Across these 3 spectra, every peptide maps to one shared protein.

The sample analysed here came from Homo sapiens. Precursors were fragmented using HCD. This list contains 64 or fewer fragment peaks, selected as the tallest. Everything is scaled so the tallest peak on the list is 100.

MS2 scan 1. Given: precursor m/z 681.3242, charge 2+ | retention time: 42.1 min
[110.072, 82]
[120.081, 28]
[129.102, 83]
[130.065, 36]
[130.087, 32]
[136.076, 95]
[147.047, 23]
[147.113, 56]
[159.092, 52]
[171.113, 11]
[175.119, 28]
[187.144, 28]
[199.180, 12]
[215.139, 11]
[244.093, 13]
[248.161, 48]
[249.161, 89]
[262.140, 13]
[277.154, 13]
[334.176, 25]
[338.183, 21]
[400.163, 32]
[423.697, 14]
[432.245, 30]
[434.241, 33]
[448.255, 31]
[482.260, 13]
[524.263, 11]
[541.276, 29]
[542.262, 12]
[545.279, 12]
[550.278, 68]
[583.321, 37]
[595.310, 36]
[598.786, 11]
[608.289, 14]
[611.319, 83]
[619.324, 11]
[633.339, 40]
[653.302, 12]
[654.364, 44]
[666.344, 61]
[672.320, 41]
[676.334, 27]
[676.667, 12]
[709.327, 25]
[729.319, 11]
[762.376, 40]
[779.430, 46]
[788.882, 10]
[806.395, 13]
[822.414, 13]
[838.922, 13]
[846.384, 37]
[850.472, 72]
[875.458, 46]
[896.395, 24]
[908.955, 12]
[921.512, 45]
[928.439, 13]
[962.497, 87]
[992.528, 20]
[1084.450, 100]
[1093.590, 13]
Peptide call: FDHSLEAQWTK
Probability: 99%
Identified fragments: y1 = 147.113; y2 = 248.161; y3 = 434.241; y5 = 633.339; y6 = 762.376; y7 = 875.458; y8 = 962.497; y9(2+) = 550.278; b3 = 400.163; b6 = 729.319; y1-H2O = 129.102; y1-NH3 = 130.087; y4-NH3 = 545.279; y9-H2O(2+) = 541.276; y10-H2O(2+) = 598.786; precursor-H2O(2+) = 672.320; int. HSL = 338.183; immonium H = 110.072; immonium F = 120.081; immonium W = 159.092

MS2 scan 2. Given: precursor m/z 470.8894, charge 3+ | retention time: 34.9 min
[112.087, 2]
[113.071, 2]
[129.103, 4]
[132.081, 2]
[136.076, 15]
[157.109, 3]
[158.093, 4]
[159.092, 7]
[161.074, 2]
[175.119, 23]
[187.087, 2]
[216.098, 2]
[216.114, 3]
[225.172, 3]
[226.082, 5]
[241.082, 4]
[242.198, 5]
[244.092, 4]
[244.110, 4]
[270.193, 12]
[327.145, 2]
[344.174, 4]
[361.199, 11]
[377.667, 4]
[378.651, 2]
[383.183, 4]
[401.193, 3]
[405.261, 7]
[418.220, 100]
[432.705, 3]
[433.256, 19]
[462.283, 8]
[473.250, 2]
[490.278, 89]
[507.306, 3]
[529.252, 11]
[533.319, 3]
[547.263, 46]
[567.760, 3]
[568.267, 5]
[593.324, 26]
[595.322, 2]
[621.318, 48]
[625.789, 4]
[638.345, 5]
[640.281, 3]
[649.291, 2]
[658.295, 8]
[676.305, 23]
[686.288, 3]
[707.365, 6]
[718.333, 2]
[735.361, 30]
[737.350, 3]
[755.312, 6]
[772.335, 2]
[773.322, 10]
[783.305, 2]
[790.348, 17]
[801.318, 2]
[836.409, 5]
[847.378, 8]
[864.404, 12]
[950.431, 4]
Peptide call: RLYGMNEEGWR
Probability: 99%
Identified fragments: y1 = 175.119; y2 = 361.199; y3 = 418.220; y4 = 547.263; y5 = 676.305; y6 = 790.348; b2 = 270.193; b3 = 433.256; b4 = 490.278; b5 = 621.318; b6 = 735.361; b7 = 864.404; b7(2+) = 432.705; y1-H2O = 157.109; y1-NH3 = 158.093; y2-NH3 = 344.174; y3-NH3 = 401.193; y4-H2O = 529.252; y5-H2O = 658.295; y6-H2O = 772.335; y6-NH3 = 773.322; b4-NH3 = 473.250; b6-NH3 = 718.333; b7-NH3 = 847.378; a2 = 242.198; a3 = 405.261; a4 = 462.283; a5 = 593.324; a6 = 707.365; a7 = 836.409; int. NE-CO = 216.098; int. GW-CO = 216.114; int. NE-H2O = 226.082; int. NE = 244.092; int. GW = 244.110; immonium R-NH3 = 112.087; immonium Y = 136.076; immonium W = 159.092

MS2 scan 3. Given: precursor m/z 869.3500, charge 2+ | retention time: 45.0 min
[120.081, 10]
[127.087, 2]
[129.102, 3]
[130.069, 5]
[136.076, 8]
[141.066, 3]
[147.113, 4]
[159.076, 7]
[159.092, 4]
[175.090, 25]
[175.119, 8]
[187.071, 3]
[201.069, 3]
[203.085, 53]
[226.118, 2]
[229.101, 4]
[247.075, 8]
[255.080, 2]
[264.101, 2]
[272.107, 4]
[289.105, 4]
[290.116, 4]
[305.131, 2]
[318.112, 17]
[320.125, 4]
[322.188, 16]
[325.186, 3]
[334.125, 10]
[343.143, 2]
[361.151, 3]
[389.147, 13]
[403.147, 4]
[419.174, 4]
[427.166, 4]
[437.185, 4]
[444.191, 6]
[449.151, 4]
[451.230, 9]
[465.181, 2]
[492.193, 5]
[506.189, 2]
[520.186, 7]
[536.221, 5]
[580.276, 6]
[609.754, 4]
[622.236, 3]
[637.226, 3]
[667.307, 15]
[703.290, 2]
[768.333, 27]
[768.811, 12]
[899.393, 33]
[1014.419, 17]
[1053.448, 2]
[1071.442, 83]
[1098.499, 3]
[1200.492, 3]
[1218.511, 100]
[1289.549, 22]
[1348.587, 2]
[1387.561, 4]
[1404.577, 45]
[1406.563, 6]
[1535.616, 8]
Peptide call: MAMN(deam)AFGDMTSEEFR
Probability: 99%
Identified fragments: y1 = 175.119; y2 = 322.188; y3 = 451.230; y4 = 580.276; y5 = 667.307; y7 = 899.393; y8 = 1014.419; y9 = 1071.442; y9(2+) = 536.221; y10 = 1218.511; y10(2+) = 609.754; y11 = 1289.549; y12 = 1404.577; y13 = 1535.616; b2 = 203.085; b3 = 334.125; b4 = 449.151; b5 = 520.186; y10-H2O = 1200.492; a2 = 175.090; a5 = 492.193; int. N(deam)A-CO = 159.076; int. N(deam)A = 187.071; int. MN(deam) = 247.075; int. AMN(deam) = 318.112; int. FGD = 320.125; int. AMN(deam)A = 389.147; int. MN(deam)AF = 465.181; immonium F = 120.081

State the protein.
Procathepsin L (CTSL, P07711).

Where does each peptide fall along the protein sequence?
FDHSLEAQWTK (21-31), RLYGMNEEGWR (38-48), MAMNAFGDMTSEEFR (75-89).

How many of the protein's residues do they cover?
That is 37 of 333 residues, so 11%.